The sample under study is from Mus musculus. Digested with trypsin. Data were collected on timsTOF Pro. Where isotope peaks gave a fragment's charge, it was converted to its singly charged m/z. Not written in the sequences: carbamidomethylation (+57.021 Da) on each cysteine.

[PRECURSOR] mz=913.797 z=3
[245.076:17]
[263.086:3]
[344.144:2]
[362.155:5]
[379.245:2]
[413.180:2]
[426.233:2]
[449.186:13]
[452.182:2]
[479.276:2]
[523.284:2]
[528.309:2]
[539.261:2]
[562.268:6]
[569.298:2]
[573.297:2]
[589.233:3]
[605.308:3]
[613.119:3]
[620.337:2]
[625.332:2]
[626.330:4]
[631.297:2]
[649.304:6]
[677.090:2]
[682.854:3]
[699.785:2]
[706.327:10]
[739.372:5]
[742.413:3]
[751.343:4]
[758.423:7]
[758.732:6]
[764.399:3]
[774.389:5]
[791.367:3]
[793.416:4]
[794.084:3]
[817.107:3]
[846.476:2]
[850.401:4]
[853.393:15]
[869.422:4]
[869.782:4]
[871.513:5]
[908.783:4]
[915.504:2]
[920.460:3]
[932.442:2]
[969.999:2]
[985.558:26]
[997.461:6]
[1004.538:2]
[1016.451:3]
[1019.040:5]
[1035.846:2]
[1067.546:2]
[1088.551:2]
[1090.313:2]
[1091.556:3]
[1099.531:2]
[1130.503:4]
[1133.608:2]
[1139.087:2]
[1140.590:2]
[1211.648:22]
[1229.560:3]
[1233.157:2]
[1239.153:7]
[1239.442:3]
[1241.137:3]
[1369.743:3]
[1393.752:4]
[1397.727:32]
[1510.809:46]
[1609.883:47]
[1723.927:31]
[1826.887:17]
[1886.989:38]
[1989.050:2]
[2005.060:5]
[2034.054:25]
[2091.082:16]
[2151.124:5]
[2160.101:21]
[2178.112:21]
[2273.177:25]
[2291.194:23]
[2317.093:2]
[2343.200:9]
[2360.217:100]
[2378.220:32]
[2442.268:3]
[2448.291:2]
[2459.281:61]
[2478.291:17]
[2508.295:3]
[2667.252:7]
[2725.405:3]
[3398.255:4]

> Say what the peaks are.
263.086 y2 +ED; 362.155 y3 +V; 449.186 y4 +S; 562.268 y5 +L; 649.304 y6 +S; 706.327 y7 +G; 853.393 y8 +F; 1016.451 y9 +Y; 1130.503 y10 +N; 1229.560 y11 +V; 758.423 b7; 871.513 b8 +L; 985.558 b9 +N; 1211.648 b11 +PE; 1397.727 b12 +W; 1510.809 b13 +L; 1609.883 b14 +V; 1723.927 b15 +N; 1886.989 b16 +Y; 2034.054 b17 +F; 2091.082 b18 +G; 2178.112 b19 +S; 2291.194 b20 +L; 2378.220 b21 +S; 1239.153 b22²⁺ +V; 245.076 y2-H2O; 344.144 y3-H2O; 631.297 y6-H2O; 2160.101 b19-H2O; 2273.177 b20-H2O; 2360.217 b21-H2O; 2459.281 b22-H2O; 1369.743 a12; 413.180 PEW internal; 625.332 PEWLV internal; 739.372 PEWLVN internal

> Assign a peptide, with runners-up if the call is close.
AVVHTHLLNPEWLVNYFGSLSVED (0.99)

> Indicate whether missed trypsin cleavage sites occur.
It has none.

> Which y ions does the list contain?
y2, y3, y4, y5, y6, y7, y8, y9, y10 and y11.